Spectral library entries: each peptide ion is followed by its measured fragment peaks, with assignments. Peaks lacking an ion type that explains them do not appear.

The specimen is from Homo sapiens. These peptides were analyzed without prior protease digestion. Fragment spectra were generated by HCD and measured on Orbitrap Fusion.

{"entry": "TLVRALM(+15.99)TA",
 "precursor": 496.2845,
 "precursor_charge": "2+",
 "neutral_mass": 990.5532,
 "m_z": [86.096,187.144,191.103,215.139,451.761,470.309,487.278,541.347,626.437,654.431,713.431,759.418,777.429,801.466],
 "y": [999,762,280,289,172,91,636,107,129,258,184,126,470,358],
 "ann": ["L/I immonium","a2","y2","b2","b8++","b4","prec-H2O++","b5","a6","b6","y7-CH4SO","y7-H2O","y7","b7"]}
Estimated probability: 0.99

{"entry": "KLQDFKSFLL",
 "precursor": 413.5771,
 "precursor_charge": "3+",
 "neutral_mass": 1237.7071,
 "m_z": [86.096,120.081,132.102,207.113,224.176,235.108,242.150,242.187,244.093,352.235,357.177,363.203,370.245,391.161,424.238,476.287,485.272,488.767,497.772,545.309,554.314,614.330,632.341,760.435],
 "y": [999,455,871,270,42,135,50,81,70,53,69,48,154,51,40,263,165,74,345,174,646,42,326,174],
 "ann": ["L/I immonium","F immonium","y1","int SF-CO","b2-H2O","int SF","int LQ","b2","int QD","b3-H2O","int LQD","int FKS","b3","int QDF","b7++","int KSFL","b4","b8-H2O++","b8++","b9-H2O++","b9++","b5-H2O","b5","b6"]}
Estimated probability: 0.99

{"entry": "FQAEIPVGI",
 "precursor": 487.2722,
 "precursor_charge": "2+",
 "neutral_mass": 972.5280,
 "m_z": [86.096,120.081,132.102,169.134,189.124,197.129,276.135,347.172,385.245,476.215,589.299,785.420,842.439],
 "y": [999,234,199,97,290,72,129,59,172,86,181,117,65],
 "ann": ["L/I immonium","F immonium","y1","int PV-CO","y2","int PV","b2","b3","y4","b4","b5","b7","b8"]}
Estimated probability: 0.99

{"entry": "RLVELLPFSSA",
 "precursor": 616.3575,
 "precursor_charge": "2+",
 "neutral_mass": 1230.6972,
 "m_z": [86.096,120.081,175.071,177.087,217.134,245.129,264.119,314.150,332.161,498.305,508.241,562.828,583.394,607.351,611.388,696.477,724.473,940.599,968.594,1055.625],
 "y": [284,261,59,145,129,80,59,57,71,149,413,73,65,67,197,313,999,89,195,145],
 "ann": ["L/I immonium","F immonium","int SS","y2","int PF-CO","int PF","y3","int PFS-H2O","int PFS","b4","y5","b10-H2O++","a5","prec-H2O++","b5","a6","b6","a8","b8","b9"]}
Estimated probability: 0.99